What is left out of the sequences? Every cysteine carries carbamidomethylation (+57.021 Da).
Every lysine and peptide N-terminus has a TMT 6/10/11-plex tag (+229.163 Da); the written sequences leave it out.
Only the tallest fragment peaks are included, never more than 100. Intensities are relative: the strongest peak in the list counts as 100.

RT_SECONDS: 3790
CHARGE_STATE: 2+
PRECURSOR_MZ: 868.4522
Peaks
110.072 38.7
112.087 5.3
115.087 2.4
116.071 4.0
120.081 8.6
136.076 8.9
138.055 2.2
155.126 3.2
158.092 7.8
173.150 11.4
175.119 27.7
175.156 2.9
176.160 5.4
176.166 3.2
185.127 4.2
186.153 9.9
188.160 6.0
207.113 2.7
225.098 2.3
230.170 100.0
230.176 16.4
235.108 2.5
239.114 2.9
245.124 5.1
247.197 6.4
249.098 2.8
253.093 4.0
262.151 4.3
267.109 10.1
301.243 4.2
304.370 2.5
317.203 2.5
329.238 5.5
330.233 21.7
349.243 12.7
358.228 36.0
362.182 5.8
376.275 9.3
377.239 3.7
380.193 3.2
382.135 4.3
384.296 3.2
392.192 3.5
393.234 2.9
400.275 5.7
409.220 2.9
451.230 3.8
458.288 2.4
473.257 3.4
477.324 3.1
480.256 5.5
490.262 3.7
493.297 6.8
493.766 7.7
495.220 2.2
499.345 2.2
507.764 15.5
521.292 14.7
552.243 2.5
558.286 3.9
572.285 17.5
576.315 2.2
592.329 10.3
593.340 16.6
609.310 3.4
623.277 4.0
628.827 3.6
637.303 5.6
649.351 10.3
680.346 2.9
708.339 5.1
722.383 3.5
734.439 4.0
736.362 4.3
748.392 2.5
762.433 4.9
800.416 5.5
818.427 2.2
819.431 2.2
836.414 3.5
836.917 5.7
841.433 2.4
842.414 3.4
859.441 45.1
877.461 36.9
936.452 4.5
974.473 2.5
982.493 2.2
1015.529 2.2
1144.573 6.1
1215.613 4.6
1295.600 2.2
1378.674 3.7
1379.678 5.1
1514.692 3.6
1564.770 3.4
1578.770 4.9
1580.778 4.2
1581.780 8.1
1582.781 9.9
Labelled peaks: {"175.119": "y1 +R", "262.151": "y2 +S", "409.220": "y3 +F", "480.256": "y4 +A", "593.340": "y5 +L", "722.383": "y6 +E", "859.441": "y7 +H", "974.473": "y8 +D", "1144.573": "y10 +GL", "1215.613": "y11 +A", "1378.674": "y12 +Y", "358.228": "b1 +Q", "521.292": "b2 +Y", "592.329": "b3 +A", "649.351": "b4 +G", "762.433": "b5 +L", "877.461": "b6 +D", "507.764": "b7^2 +H", "572.285": "b8^2 +E", "628.827": "b9^2 +L", "158.092": "y1-17", "245.124": "y2-17", "392.192": "y3-17", "576.315": "y5-17", "841.433": "y7-18", "842.414": "y7-17", "330.233": "a1", "493.297": "a2", "734.439": "a5", "185.127": "int. LA", "207.113": "int. YA-28", "225.098": "int. DH-28", "235.108": "int. YA", "239.114": "int. HE-28", "249.098": "int. HE-18", "253.093": "int. DH", "267.109": "int. HE", "362.182": "int. HEL-18", "380.193": "int. HEL", "382.135": "int. DHE", "451.230": "int. HELA", "495.220": "int. LDHE", "110.072": "immonium H", "112.087": "immonium R-17", "120.081": "immonium F", "136.076": "immonium Y", "230.170": "whole tag", "1379.678": "y12+i"}
Top hit: QYAGLDHELAFSR
Match confidence: 0.99
Modifications: only the fixed ones; Elemental formula: C75[13C]4H119N20[15N]O23; Monoisotopic mass: 1734.8892 Da; Precursor mass error: +0.4 ppm; Bond coverage: 12 of 12; Source protein: Sigma non-opioid intracellular receptor 1 (SIGMAR1, Q99720); Residues: 48-60; Organism: Homo sapiens; Precursor neutral mass: 1734.890 Da

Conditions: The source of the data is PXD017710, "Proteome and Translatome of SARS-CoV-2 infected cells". Sample organism: Homo sapiens. Enzyme: trypsin. Note that the data were acquired on Q Exactive HF with HCD fragmentation.